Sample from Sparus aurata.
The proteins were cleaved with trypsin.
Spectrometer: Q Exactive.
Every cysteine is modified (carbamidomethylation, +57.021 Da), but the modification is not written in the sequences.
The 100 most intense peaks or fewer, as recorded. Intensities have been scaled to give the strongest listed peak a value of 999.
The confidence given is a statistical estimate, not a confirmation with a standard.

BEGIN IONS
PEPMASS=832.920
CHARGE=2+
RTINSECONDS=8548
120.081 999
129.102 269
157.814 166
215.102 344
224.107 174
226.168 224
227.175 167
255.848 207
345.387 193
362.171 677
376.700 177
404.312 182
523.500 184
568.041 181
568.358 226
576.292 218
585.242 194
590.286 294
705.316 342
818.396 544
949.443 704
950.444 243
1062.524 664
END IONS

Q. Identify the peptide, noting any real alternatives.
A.
- VDFLQLMIDSQNNK | 0.99

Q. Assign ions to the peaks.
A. imm. F = 120.081; y8+ = 949.443; b3+ = 362.171; y9+ = 1062.524; y7+ = 818.396; b2+ = 215.102; y6+ = 705.316; y5+ = 590.286; y1-H2O+ = 129.102; y8+ iso1 = 950.444

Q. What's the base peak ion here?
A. For m/z 120.081, the assignment is imm. F: the immonium ion of phenylalanine.

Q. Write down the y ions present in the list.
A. y5, y6, y7, y8 and y9.

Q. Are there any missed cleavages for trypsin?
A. Zero missed sites.